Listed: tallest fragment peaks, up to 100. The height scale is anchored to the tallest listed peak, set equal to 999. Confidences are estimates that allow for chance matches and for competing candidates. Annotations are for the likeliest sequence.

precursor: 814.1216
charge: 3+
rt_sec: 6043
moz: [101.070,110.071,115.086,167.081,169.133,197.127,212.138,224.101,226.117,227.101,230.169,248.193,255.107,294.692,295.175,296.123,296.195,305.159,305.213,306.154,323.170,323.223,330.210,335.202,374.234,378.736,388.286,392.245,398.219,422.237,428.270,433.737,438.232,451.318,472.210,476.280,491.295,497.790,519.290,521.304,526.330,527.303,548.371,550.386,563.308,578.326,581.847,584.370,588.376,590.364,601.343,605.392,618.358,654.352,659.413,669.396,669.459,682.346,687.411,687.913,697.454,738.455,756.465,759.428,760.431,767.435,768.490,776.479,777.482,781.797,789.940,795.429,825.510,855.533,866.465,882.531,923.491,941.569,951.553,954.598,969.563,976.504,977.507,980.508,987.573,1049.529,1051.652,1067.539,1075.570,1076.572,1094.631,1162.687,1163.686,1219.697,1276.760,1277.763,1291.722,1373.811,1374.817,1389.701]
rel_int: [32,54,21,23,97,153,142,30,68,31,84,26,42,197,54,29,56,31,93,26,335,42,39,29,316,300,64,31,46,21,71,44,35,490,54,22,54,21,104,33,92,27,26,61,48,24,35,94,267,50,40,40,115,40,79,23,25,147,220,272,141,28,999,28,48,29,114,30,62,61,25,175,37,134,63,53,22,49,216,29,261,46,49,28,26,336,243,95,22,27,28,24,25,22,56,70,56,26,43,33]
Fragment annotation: 451.318 = y1 +K[+304.2071], 588.376 = y2 +H, 294.692 = y2^2, 659.413 = y3 +A, 330.210 = y3^2, 756.465 = y4 +P, 378.736 = y4^2, 855.533 = y5 +V, 428.270 = y5^2, 954.598 = y6 +V, 1051.652 = y7 +P, 526.330 = y7^2, 590.364 = y8^2 +Q, 1276.760 = y9 +P, 1373.811 = y10 +P, 687.411 = y10^2, 472.210 = b1 +[+304.2071]-S[+79.9663], 682.346 = b3 +PL, 795.429 = b4 +L, 866.465 = b5 +A, 923.491 = b6 +G, 980.508 = b7 +G, 1067.539 = b8 +S, 1389.701 = b11 +PPQ, 738.455 = y4-18, 1162.687 = y8-17, 581.847 = y8-17^2, 584.370 = b3-98, 697.454 = b4-98, 768.490 = b5-98, 825.510 = b6-98, 882.531 = b7-98, 969.563 = b8-98, 1049.529 = b8-18, 1291.722 = b11-98, 654.352 = a3, 767.435 = a4, 169.133 = internal PV-28, 197.127 = internal PV, 226.117 = internal PQ, 296.195 = internal PVV, 306.154 = internal PAH, 323.170 = internal PPQ, 422.237 = internal PQPV, 519.290 = internal PPQPV, 521.304 = internal PQPVV, 601.343 = internal PVVPAH, 618.358 = internal PPQPVV, 101.070 = imm. Q, 110.071 = imm. H, 305.213 = cleaved tag, 687.913 = y10^2 isotope, 1163.686 = y8-17 isotope, 1277.763 = y9 isotope, 1374.817 = y10 isotope
Peptide call: [+304.2071]-S[+79.9663]PLLAGGSPPQPVVPAHK[+304.2071]
Assignment confidence: almost certain
Runners-up: none found
Modified residues: a TMTpro tag on the N-terminus, phosphorylation on S1 and a TMTpro tag on K18 | Mass error: -4.4 ppm | Explained intensity: 75% | Cleavages seen: 16 of 17 | Residues whose order the peaks leave open: P2-L3

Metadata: Sample details: fraction: 5. Digested with trypsin. The data were collected using HCD fragmentation.